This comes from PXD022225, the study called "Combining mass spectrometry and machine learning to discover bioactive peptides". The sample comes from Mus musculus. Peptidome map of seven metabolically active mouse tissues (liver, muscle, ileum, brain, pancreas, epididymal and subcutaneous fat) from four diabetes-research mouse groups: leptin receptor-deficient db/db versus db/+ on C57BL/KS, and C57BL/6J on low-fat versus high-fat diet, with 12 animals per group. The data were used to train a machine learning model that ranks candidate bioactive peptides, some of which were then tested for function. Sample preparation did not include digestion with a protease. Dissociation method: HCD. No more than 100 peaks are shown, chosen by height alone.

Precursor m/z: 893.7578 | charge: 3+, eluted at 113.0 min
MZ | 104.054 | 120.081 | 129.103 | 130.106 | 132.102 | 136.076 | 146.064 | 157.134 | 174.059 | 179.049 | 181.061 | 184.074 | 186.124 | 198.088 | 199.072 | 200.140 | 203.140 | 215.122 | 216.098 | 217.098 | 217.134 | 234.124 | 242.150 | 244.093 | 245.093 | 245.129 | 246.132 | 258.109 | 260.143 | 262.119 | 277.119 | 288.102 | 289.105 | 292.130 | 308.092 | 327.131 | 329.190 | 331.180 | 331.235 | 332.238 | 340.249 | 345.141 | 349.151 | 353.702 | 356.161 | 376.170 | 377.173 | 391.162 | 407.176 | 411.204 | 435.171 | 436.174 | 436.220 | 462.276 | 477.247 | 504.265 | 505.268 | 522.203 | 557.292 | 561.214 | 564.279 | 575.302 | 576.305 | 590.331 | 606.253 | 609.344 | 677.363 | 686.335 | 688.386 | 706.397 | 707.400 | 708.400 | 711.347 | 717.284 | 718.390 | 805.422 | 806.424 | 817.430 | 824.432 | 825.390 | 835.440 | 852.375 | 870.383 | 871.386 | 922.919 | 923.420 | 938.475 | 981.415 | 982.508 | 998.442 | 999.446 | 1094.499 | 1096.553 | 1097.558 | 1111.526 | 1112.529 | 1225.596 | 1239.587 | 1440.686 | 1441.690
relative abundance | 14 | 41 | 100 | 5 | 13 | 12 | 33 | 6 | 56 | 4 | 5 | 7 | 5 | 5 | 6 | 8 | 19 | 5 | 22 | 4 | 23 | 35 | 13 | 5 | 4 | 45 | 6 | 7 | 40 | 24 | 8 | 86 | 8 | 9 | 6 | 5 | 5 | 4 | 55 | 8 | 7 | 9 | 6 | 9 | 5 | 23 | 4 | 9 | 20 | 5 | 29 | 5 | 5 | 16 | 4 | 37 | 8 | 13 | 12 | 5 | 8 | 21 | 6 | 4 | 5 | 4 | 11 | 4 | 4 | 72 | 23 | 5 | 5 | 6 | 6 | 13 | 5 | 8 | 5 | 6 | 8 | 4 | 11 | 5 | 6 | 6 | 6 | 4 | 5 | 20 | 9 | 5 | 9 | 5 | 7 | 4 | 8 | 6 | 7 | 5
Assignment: (ac)-MNFSGKYQLQSQENFEPFMKAI
Estimated confidence: high, 99%
Formula: C121H179N29O36S2
Monoisotopic mass: 2678.2509 Da
Precursor error: +0.3 ppm
Bonds covered: 18 of 21
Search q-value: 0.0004
Source protein: Fatty acid-binding protein, liver (Fabp1, P12710)
Precursor neutral mass: 2678.252 Da
Order taken from the database: G5-Y7, S11-Q12
Peaks accounted for: 104.054 is imm. M, 120.081 is imm. F, 132.102 is y1, 136.076 is imm. Y, 146.064 is a1, 174.059 is b1, 186.124 is int GK, 198.088 is int QS-H2O, 200.140 is int KA, 203.140 is y2, 216.098 is int QS, 217.134 is int PF-CO, 234.124 is int NF-CO, 242.150 is int QL, 244.093 is int EN, 245.129 is int PF, 246.132 is int PF isotope, 258.109 is int QE, 260.143 is int MK, 262.119 is int NF, 277.119 is int FE, 288.102 is b2, 289.105 is b2 isotope, 292.130 is int YQ, 327.131 is int SQE-H2O, 331.180 is int MKA, 331.235 is y3, 332.238 is y3 isotope, 345.141 is int SQE, 349.151 is int NFS, 353.702 is y6²⁺, 376.170 is int PFM, 377.173 is int PFM isotope, 391.162 is int ENF, 407.176 is a3, 435.171 is b3, 436.174 is b3 isotope, 436.220 is int SGKY, 462.276 is y4, 477.247 is int GKYQ, 504.265 is int PFMK, 505.268 is int PFMK isotope, 522.203 is b4, 561.214 is b5-H2O, 575.302 is int PFMKA, 576.305 is int PFMKA isotope, 609.344 is y5, 706.397 is y6, 707.400 is y6 isotope, 708.400 is y6 2nd isotope, 817.430 is y7-H2O, 835.440 is y7, 852.375 is b7-H2O, 870.383 is b7, 871.386 is b7 isotope, 922.919 is b15²⁺, 923.420 is b15²⁺ isotope, 981.415 is b8-NH3, 982.508 is y8, 998.442 is b8, 999.446 is b8 isotope, 1094.499 is b9-NH3, 1096.553 is y9, 1097.558 is y9 isotope, 1111.526 is b9, 1112.529 is b9 isotope, 1225.596 is y10, 1239.587 is b10, 1440.686 is y12, 1441.690 is y12 isotope